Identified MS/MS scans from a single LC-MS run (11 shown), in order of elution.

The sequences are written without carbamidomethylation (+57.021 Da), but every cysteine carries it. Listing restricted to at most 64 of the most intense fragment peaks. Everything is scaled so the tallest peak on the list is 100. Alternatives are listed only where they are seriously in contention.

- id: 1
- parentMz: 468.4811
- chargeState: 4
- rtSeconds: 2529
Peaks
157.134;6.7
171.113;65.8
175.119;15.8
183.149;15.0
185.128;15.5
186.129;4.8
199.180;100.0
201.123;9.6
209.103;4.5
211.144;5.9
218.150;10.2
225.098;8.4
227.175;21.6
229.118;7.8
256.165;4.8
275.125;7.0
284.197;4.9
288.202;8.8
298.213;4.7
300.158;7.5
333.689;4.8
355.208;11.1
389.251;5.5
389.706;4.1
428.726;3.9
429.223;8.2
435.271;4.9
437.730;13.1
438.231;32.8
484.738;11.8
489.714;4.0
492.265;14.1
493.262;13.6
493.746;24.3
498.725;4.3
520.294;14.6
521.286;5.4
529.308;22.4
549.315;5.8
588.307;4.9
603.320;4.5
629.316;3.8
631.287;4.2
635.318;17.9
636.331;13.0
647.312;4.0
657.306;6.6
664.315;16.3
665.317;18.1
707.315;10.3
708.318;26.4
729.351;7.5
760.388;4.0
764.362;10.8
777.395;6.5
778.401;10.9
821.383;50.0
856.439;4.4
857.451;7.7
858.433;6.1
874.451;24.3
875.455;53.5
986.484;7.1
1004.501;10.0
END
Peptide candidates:
* SHDTKPNDTPAASNFLR | 0.90
Assignments: y1 at 175.119, y2 at 288.202, y3 at 435.271, y4 at 549.315, b2 at 225.098, b9^2 at 498.725, b9-H2O^2 at 489.714
Probable co-eluting peptide: IIAVEPLGDHHAK, charge 3, m/z 467.26; its peaks: y2 at 218.150, b2 at 227.175, b3 at 298.213, y3 at 355.208, y4 at 492.265, y6 at 664.315, y7 at 777.395, y8 at 874.451

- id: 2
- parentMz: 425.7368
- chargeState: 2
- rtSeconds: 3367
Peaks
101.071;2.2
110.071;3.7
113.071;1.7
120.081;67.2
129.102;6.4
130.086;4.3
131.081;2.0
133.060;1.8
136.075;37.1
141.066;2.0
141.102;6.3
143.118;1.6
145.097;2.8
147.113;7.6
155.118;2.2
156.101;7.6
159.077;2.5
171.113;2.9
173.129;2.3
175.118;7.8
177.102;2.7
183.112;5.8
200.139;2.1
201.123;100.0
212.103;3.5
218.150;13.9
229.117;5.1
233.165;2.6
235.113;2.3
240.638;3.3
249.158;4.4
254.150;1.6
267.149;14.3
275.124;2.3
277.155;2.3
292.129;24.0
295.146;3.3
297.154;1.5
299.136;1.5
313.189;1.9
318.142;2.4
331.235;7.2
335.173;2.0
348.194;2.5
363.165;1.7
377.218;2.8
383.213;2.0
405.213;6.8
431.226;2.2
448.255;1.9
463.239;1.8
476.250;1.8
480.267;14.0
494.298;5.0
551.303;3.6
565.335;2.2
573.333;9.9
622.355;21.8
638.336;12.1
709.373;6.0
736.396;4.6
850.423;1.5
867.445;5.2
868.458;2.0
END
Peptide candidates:
* DIGAYLAK | 0.99
Assignments: y1 at 147.113, y2 at 218.150, y3 at 331.235, y4 at 494.298, y5 at 565.335, y6 at 622.355, b2 at 229.117, y1-H2O at 129.102, y1-NH3 at 130.086, y2-H2O at 200.139, a2 at 201.123, int. IG-CO at 143.118, int. IG at 171.113, int. YL-CO at 249.158, int. YL at 277.155, int. GAY at 292.129, int. AYL at 348.194, int. IGAY at 405.213, immonium Y at 136.075

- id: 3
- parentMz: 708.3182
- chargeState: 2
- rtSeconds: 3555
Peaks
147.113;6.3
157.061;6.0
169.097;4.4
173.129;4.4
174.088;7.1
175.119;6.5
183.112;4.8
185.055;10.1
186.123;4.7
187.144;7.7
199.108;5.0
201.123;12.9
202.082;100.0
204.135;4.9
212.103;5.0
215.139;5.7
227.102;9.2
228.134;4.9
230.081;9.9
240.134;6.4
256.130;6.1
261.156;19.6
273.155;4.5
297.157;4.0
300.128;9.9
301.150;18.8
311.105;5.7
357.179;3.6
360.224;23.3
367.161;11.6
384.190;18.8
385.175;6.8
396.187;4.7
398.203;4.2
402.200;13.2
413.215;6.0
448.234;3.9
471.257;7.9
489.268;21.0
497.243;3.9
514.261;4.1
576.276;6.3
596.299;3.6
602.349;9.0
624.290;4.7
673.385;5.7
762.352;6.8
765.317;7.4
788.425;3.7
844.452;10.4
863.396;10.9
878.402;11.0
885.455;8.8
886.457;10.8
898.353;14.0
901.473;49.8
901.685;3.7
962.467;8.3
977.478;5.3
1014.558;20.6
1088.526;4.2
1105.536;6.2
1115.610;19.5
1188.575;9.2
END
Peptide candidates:
* YM(ox)QVLSDDLCR | 0.90
Assignments: y1 at 175.119, y3 at 448.234, y6 at 765.317, y7 at 878.402, y8 at 977.478, y9 at 1105.536, b2 at 311.105, y10-CH4SO at 1188.575
Probable co-eluting peptide: SNVTLGGNAIEVGGK, charge 2, m/z 708.38; its peaks: y1 at 147.113, b2 at 202.082, y2 at 204.135, y3 at 261.156, b3 at 301.150, y4 at 360.224, b4 at 402.200, y5 at 489.268, y6 at 602.349, y7 at 673.385, y9 at 844.452, y10 at 901.473, y11 at 1014.558, y12 at 1115.610

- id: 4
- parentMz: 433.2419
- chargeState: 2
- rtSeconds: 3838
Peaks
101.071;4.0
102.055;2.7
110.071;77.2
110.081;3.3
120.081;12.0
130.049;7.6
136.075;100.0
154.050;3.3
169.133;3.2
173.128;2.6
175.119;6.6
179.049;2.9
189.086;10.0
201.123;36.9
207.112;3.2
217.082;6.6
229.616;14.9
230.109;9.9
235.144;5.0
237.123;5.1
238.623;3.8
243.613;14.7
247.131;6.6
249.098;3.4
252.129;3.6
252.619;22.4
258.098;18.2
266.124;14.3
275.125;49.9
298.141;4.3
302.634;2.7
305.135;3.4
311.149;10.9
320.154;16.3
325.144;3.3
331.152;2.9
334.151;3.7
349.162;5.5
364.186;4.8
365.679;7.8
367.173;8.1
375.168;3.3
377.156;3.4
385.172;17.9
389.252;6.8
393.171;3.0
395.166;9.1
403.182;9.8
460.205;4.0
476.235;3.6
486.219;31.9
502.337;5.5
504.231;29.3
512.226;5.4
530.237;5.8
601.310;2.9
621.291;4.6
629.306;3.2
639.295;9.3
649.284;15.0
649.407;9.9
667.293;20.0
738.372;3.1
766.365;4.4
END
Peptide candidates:
* SEFITLR | 0.90
Assignments: y1 at 175.119, y3 at 389.252, y4 at 502.337, y5 at 649.407, b2 at 217.082, a2 at 189.086, immonium E at 102.055, immonium F at 120.081

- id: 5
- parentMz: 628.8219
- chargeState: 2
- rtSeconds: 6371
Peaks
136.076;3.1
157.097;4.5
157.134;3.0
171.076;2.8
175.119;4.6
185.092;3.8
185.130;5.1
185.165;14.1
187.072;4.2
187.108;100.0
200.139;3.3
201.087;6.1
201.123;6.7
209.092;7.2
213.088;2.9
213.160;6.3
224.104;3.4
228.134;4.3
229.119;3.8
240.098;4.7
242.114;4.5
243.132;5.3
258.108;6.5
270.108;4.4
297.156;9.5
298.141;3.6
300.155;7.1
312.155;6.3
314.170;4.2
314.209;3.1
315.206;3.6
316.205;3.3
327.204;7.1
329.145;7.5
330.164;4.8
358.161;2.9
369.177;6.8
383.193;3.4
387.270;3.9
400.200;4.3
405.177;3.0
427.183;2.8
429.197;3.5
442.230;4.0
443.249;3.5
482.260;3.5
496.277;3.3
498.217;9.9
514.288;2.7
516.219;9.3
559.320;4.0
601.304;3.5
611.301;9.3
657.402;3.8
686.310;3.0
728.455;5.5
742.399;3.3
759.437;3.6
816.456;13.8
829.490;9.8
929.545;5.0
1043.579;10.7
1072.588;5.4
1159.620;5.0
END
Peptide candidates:
* ADIESLLAEQPA | 0.90
Assignments: y2 at 187.108, b2 at 187.072, b3 at 300.155, b4 at 429.197, b7 at 742.399, y3-H2O at 297.156, y3-NH3 at 298.141, y4-NH3 at 427.183, b5-H2O at 498.217, b6-H2O at 611.301, int. IES-H2O at 312.155, int. LAE at 314.170, int. SLL at 314.209, int. AEQ at 329.145, int. IES at 330.164, int. DIE at 358.161, int. LAEQ at 442.230, int. IESL at 443.249
Probable co-eluting peptide: VINLGSLGDIVR, charge 2, m/z 628.37; its peaks: y1 at 175.119, b2 at 213.160, b3 at 327.204, y3 at 387.270, y5 at 559.320, y7 at 759.437, y8 at 816.456, y9 at 929.545, y10 at 1043.579

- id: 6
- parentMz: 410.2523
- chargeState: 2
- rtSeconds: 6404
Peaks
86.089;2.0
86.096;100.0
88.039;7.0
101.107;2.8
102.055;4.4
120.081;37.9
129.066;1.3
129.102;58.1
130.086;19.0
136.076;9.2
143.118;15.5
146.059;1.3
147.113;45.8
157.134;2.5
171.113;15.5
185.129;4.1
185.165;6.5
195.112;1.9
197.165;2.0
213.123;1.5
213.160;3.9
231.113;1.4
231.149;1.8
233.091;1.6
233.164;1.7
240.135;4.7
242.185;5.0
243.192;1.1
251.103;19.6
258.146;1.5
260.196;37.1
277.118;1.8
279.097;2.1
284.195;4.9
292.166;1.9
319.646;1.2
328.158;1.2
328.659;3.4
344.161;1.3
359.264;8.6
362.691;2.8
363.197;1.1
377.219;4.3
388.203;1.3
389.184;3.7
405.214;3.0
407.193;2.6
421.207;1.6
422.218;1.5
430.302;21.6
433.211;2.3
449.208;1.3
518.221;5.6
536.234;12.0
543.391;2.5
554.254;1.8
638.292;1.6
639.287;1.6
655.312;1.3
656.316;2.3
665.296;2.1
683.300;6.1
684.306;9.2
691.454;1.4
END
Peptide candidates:
* EFLAVLK | 0.95
Assignments: y1 at 147.113, y2 at 260.196, y3 at 359.264, y4 at 430.302, y5 at 543.391, b2 at 277.118, y1-H2O at 129.102, y1-NH3 at 130.086, y2-H2O at 242.185, a1 at 102.055, int. AV-CO at 143.118, int. LA-CO at 157.134, int. AV at 171.113, int. LA at 185.129, int. VL-CO at 185.165, int. VL at 213.160, int. LAV at 284.195, immonium L/I at 86.096, immonium K at 101.107, immonium F at 120.081

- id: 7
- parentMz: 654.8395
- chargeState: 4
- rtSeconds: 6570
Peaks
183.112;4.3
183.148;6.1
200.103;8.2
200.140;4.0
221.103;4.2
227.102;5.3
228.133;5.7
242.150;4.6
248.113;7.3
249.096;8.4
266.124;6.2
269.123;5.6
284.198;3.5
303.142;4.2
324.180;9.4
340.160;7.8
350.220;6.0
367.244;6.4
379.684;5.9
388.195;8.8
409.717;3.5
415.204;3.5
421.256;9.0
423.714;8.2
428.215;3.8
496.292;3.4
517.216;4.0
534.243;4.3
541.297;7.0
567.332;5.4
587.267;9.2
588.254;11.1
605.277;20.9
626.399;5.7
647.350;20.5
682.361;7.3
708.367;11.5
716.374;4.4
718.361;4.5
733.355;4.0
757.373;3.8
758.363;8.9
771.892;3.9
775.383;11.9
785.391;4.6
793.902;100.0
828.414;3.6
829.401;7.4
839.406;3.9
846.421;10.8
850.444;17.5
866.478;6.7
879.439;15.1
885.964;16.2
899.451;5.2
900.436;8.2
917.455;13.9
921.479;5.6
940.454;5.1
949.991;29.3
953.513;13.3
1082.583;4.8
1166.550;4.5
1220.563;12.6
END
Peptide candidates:
* QHPGNALGAALPLRPEDMTPEFVR | 0.99
Assignments: y3 at 421.256, y5 at 647.350, y5^2 at 324.180, y7 at 879.439, y10 at 1220.563, y13^2 at 793.902, y14^2 at 850.444, y15^2 at 885.964, y16^2 at 921.479, y17^2 at 949.991, b2 at 266.124, b5 at 534.243, b6 at 605.277, b6^2 at 303.142, b7 at 718.361, b8 at 775.383, b8^2 at 388.195, b9 at 846.421, b9^2 at 423.714, b10 at 917.455, y13-NH3^2 at 785.391, b2-H2O at 248.113, b2-NH3 at 249.096, b5-NH3 at 517.216, b6-H2O at 587.267, b6-NH3 at 588.254, b8-H2O at 757.373, b8-NH3 at 758.363, b8-NH3^2 at 379.684, b9-H2O at 828.414, b9-NH3 at 829.401, b9-NH3^2 at 415.204, b10-H2O at 899.451, b10-NH3 at 900.436, int. GAA at 200.103, int. PE at 227.102, int. ALG at 242.150, int. PGN at 269.123, int. PGNA at 340.160, int. PLR at 367.244, int. PLRPED at 708.367

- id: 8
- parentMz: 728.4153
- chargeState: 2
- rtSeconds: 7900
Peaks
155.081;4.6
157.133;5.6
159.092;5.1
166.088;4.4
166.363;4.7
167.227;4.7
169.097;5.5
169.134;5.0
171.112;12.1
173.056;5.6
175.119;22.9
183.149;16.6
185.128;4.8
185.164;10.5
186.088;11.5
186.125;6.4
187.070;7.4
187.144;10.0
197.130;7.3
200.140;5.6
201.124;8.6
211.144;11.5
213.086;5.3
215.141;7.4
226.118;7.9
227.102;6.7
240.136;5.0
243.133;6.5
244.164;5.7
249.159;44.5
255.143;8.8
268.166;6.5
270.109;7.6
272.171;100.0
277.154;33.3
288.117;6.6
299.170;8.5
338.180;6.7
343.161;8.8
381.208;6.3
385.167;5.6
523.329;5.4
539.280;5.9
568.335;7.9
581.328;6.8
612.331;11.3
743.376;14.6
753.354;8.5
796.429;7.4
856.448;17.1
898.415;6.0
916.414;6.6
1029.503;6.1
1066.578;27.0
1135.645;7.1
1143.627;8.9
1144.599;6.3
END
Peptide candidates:
* LYIPILEQVDPR | 0.99
Assignments: y1 at 175.119, y2 at 272.171, y6 at 743.376, y7 at 856.448, y9 at 1066.578, b2 at 277.154, y2-NH3 at 255.143, y10-H2O^2 at 581.328, a2 at 249.159, int. IP-CO at 183.149, int. IP at 211.144, int. DP at 213.086, int. LE-CO at 215.141, int. LE at 243.133, int. QVD at 343.161

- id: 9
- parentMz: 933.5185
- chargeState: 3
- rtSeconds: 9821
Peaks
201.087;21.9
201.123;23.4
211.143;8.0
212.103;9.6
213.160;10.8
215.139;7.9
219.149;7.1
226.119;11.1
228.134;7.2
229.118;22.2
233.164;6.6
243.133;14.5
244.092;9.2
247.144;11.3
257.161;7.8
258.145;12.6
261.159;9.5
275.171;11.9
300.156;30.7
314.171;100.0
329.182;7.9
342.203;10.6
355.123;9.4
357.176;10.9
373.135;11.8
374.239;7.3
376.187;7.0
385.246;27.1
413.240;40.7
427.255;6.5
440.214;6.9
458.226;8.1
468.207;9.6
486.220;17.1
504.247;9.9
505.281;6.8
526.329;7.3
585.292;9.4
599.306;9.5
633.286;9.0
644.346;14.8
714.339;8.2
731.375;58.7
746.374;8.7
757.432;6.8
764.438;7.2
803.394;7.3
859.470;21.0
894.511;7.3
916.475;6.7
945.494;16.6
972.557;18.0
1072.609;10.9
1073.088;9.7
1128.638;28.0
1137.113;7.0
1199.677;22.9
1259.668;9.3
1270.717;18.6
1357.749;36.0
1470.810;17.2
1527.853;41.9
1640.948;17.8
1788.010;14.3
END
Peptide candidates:
* LAEVIEGADIFLGLSAAGVLKPEMVQK | 0.98
Assignments: y2 at 275.171, y3 at 374.239, y4 at 505.281, y6 at 731.375, y7 at 859.470, y8 at 972.557, y10 at 1128.638, y11 at 1199.677, y12 at 1270.717, y13 at 1357.749, y15 at 1527.853, y15^2 at 764.438, y16 at 1640.948, y17 at 1788.010, y17^2 at 894.511, y22^2 at 1137.113, b3 at 314.171, b4 at 413.240, b5 at 526.329, y2-H2O at 257.161, y2-NH3 at 258.145, a4 at 385.246, int. LS at 201.123, int. VI at 213.160, int. IE-CO at 215.139, int. VQ at 228.134, int. EV at 229.118, int. IF-CO at 233.164, int. IE at 243.133, int. GAD at 244.092, int. IF at 261.159, int. AEV at 300.156, int. GLSA at 329.182, int. EVI at 342.203, int. GADI at 357.176, int. EGAD at 373.135, int. DIF at 376.187
Probable co-eluting peptide: AEFGVNSPNSPILPGAWLGMLGGGQLGR, charge 3, m/z 932.48; its peaks: b2 at 201.087, b5 at 504.247, y7 at 644.346, y8 at 757.432, y10 at 945.494

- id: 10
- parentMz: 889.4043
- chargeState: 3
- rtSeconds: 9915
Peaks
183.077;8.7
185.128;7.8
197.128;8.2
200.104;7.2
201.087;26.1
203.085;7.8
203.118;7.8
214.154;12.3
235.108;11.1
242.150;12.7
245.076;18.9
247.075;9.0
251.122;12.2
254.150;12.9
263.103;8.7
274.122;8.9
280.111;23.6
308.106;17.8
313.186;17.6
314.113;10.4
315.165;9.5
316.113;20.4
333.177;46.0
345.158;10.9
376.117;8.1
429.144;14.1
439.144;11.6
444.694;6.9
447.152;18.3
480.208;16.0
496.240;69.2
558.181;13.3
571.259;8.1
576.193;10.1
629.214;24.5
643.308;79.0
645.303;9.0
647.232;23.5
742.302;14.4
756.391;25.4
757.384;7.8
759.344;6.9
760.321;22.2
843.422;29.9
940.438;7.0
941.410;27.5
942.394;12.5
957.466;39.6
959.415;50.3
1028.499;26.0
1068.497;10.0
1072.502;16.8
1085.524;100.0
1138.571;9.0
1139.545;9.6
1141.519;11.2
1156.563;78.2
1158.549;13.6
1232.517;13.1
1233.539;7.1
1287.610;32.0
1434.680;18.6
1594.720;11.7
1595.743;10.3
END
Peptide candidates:
* EAMDEALQALCFMAGANSIFYGEK | 0.99
Assignments: y3 at 333.177, y4 at 496.240, y5 at 643.308, y6 at 756.391, y7 at 843.422, y8 at 957.466, y9 at 1028.499, y10 at 1085.524, y11 at 1156.563, y12 at 1287.610, y13 at 1434.680, y14 at 1594.720, y22^2 at 1233.539, b2 at 201.087, b4 at 447.152, b5 at 576.193, b6 at 647.232, b7 at 760.321, b9 at 959.415, b10 at 1072.502, b11 at 1232.517, y3-H2O at 315.165, y8-NH3 at 940.438, y10-NH3 at 1068.497, y11-H2O at 1138.571, y11-NH3 at 1139.545, b2-H2O at 183.077, b3-H2O at 314.113, b4-H2O at 429.144, b5-H2O at 558.181, b6-H2O at 629.214, b7-H2O at 742.302, b9-H2O at 941.410, b9-NH3 at 942.394, int. AL at 185.128, int. QA at 200.104, int. AM at 203.085, int. LQ-CO at 214.154, int. LQ at 242.150, int. DE at 245.076, int. MD at 247.075, int. LC at 274.122, int. CF-CO at 280.111, int. CF at 308.106, int. ALQ at 313.186, int. DEA at 316.113, int. ALC at 345.158, int. MDE at 376.117, int. CFM at 439.144

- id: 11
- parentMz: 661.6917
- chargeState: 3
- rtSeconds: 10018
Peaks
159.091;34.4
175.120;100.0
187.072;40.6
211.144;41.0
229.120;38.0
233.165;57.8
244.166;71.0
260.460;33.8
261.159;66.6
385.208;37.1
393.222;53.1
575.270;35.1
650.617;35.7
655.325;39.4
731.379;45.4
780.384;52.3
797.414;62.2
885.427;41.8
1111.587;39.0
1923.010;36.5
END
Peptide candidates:
* LFVSGSAPLLLETFDAFR | 0.90
Assignments: y1 at 175.120, y3 at 393.222, y5 at 655.325, y7 at 885.427, y9 at 1111.587, b2 at 261.159, y13-H2O^2 at 731.379, a2 at 233.165, int. DA at 187.072, int. PL at 211.144

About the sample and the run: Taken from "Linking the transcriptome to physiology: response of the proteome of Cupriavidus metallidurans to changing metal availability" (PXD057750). Source species: Cupriavidus metallidurans CH34. Proteolysis was carried out with trypsin. The fragmentation method was HCD, and the measurements were made on Orbitrap Exploris 480.